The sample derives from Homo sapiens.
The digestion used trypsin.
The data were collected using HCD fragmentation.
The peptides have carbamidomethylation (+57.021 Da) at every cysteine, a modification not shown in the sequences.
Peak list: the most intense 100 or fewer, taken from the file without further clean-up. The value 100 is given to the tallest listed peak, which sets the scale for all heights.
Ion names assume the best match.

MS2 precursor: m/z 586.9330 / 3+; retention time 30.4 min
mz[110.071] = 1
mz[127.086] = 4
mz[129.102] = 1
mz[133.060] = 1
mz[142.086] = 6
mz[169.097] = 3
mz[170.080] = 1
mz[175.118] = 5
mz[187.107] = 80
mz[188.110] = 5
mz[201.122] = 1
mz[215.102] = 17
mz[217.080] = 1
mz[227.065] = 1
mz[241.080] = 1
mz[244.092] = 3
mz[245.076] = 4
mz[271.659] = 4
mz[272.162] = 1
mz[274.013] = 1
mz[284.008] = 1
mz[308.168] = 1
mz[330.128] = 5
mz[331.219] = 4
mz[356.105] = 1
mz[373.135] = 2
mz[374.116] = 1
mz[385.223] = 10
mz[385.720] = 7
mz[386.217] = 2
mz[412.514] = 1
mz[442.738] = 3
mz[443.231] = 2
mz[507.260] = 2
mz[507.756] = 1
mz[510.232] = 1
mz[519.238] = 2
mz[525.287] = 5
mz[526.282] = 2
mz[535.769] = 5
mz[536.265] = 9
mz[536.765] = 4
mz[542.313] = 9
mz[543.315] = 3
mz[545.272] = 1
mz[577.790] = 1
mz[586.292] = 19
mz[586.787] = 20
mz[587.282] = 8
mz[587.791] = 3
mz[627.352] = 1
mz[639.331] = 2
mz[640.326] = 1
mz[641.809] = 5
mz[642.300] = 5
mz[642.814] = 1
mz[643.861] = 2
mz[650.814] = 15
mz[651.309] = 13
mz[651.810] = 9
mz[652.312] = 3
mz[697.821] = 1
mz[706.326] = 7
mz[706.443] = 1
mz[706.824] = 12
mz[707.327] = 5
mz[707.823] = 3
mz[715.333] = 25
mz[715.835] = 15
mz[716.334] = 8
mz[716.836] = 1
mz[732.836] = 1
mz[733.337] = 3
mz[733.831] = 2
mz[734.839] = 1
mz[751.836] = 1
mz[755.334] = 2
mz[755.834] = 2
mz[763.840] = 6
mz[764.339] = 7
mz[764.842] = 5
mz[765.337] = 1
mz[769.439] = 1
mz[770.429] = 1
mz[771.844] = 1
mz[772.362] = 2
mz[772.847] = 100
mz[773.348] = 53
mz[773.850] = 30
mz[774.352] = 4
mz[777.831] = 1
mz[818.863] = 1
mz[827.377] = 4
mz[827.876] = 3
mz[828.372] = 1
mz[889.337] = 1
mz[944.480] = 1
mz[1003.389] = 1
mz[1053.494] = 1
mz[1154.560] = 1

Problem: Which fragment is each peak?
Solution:
m/z 175.118: y1+
m/z 331.219: y2+
m/z 542.313: y4+
m/z 271.659: y4++
m/z 769.439: y6+
m/z 385.223: y6++
m/z 442.738: y7++
m/z 507.260: y8++
m/z 535.769: y9++
m/z 650.814: y11++
m/z 715.333: y12++
m/z 772.847: y13++
m/z 215.102: b2+
m/z 330.128: b3+
m/z 525.287: y4-NH3+
m/z 639.331: y5-NH3+
m/z 1053.494: y9-NH3+
m/z 1154.560: y10-NH3+
m/z 641.809: y11-H2O++
m/z 642.300: y11-NH3++
m/z 706.326: y12-H2O++
m/z 706.824: y12-NH3++
m/z 763.840: y13-H2O++
m/z 764.339: y13-NH3++
m/z 187.107: a2+
m/z 217.080: int. DQ(+0.98)-CO
m/z 245.076: int. DQ(+0.98)
m/z 356.105: int. DQ(+0.98)E-H2O
m/z 374.116: int. DQ(+0.98)E
m/z 188.110: a2+ isotope
m/z 272.162: y4++ isotope
m/z 543.315: y4+ isotope
m/z 707.327: y12-NH3++ isotope
m/z 707.823: y12-NH3++ 2nd isotope
m/z 715.835: y12++ isotope
m/z 716.334: y12++ 2nd isotope
m/z 716.836: y12++ 3rd isotope
m/z 764.842: y13-NH3++ isotope
m/z 765.337: y13-NH3++ 2nd isotope
m/z 773.348: y13++ isotope
m/z 773.850: y13++ 2nd isotope
m/z 774.352: y13++ 3rd isotope

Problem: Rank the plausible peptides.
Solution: DVDQ(+0.98)ETGEDLNPNRR
Probability correct: 0.99

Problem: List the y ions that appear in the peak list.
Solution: y1, y2, y4, y6, y7, y8, y9, y11, y12 and y13.